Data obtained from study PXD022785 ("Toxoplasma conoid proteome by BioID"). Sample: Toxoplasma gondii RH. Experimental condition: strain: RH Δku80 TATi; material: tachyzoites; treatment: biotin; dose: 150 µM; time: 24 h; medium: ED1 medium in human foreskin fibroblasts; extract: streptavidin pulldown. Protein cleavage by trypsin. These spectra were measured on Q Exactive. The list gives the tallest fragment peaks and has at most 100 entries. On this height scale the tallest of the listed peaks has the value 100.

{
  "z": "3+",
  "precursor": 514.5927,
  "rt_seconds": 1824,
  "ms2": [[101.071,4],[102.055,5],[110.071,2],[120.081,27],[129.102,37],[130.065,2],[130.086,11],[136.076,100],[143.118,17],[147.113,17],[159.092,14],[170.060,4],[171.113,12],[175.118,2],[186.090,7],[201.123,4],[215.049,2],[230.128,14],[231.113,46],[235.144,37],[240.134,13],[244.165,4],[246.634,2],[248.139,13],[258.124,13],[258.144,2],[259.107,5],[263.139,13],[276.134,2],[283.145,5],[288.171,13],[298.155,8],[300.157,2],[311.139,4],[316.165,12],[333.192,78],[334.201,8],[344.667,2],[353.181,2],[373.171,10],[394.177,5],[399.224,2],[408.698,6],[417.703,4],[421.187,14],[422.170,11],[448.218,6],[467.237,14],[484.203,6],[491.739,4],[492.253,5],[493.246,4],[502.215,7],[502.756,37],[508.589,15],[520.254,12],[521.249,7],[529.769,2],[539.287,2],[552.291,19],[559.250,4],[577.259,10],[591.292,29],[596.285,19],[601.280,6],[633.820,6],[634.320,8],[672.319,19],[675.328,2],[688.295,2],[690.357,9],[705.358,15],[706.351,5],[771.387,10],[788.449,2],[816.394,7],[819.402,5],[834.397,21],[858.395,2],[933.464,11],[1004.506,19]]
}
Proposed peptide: QFYVAVEKEDWK
Posterior probability: 99%
Molecular formula: C73H104N16O21
Precursor error: +0.0 ppm
Explained intensity: 80%
Bond coverage: 10 of 11
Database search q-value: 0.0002
From protein: RNA helicase (BN1205_001330, A0A0F7VFL4)
Position in protein: 254-265
Protein's organism: Toxoplasma gondii
Peak identities: 147.113 [y1], 333.192 [y2], 448.218 [y3], 577.259 [y4], 705.358 [y5], 353.181 [y5++], 834.397 [y6], 417.703 [y6++], 933.464 [y7], 467.237 [y7++], 1004.506 [y8], 502.756 [y8++], 552.291 [y9++], 633.820 [y10++], 276.134 [b2], 129.102 [y1-H2O], 130.086 [y1-NH3], 316.165 [y2-NH3], 559.250 [y4-H2O], 344.667 [y5-NH3++], 816.394 [y6-H2O], 408.698 [y6-H2O++], 258.124 [b2-H2O], 259.107 [b2-NH3], 421.187 [b3-H2O], 422.170 [b3-NH3], 520.254 [b4-H2O], 591.292 [b5-H2O], 690.357 [b6-H2O], 819.402 [b7-H2O], 596.285 [b10-H2O++], 101.071 [a1], 248.139 [a2], 508.589 [p-H2O+++], 771.387 [p++], 143.118 [internal VA-CO], 171.113 [internal VA], 235.144 [internal YV-CO], 240.134 [internal EK-H2O], 258.144 [internal EK], 263.139 [internal YV], 283.145 [internal FY-CO], 300.157 [internal AVE], 311.139 [internal FY], 373.171 [internal KED], 399.224 [internal VAVE], 502.215 [internal EKED], 102.055 [E immonium], 120.081 [F immonium], 136.076 [Y immonium], 159.092 [W immonium], 634.320 [y10++ iso1]